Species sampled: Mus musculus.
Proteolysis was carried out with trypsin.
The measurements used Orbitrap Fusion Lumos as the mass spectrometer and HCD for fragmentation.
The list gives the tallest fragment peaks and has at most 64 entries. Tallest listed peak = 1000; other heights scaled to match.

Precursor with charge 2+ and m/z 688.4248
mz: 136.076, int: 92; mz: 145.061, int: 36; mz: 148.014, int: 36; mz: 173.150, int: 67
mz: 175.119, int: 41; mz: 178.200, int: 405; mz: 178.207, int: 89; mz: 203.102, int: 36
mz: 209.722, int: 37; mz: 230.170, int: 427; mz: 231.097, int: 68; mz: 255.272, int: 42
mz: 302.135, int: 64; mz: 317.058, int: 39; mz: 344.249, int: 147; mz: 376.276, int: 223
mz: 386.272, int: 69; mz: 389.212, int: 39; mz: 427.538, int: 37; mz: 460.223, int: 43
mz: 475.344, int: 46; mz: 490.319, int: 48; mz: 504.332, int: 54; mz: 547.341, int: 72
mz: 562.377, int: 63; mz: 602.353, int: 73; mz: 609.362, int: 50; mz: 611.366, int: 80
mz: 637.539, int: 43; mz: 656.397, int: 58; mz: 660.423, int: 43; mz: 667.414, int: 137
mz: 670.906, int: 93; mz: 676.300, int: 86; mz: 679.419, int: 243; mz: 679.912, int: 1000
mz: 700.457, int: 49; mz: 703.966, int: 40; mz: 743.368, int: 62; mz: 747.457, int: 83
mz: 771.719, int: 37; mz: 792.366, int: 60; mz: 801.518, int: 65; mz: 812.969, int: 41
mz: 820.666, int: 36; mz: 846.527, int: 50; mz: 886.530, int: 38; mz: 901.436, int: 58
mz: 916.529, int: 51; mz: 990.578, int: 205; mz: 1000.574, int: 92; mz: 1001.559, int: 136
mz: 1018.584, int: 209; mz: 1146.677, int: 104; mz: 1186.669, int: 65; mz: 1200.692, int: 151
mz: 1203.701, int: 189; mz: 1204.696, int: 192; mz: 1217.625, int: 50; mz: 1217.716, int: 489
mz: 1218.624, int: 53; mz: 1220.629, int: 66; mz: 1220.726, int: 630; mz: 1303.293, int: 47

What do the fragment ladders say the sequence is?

The precursor appears at m/z 688.4248 with charge 2+; its neutral mass is 1374.835 Da.

y ions in order from the C-terminus, measured from water plus a proton (19.018):
y1 376.276: +357.258 = K(+229.16)
y2 490.319: +114.043 = N
y3 547.341: +57.022 = G
y4 660.423: +113.082 = L/I
y5 747.457: +87.034 = S
y6 846.527: +99.070 = V
y8 990.578: +144.051 = a gap consistent with G + S
Gap between the last y ion and the whole peptide (MH+): 385.26 = R with the terminal +229.16

b ions read from the N-terminal end; the starting point is a proton (1.007):
b1 386.272: +385.265 = R with the terminal +229.16
b? 886.530: +500.258 = a gap, not read here
b? 1000.574: +114.044 = N
Whole peptide (MH+, less water) minus the last b ion: 357.26 = K(+229.16)

Together the steps give (+229.16)-R[gap 144.051]VSLGNK(+229.16), with each open stretch written as its mass. L is written for L/I.

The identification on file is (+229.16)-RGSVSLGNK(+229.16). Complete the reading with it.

The gap of 144.051 is GS, calculated 144.053.
Calculated mass 1374.835 Da; observed 1374.835 Da.

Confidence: high, 99%
Annotation: {"679.912": "prec-NH3++", "230.170": "tag ion", "679.419": "prec-H2O++", "376.276": "y1", "990.578": "y8", "1000.574": "b8", "747.457": "y5", "547.341": "y3", "386.272": "b1", "916.529": "y7-NH3", "846.527": "y6", "490.319": "y2", "660.423": "y4", "886.530": "b7"}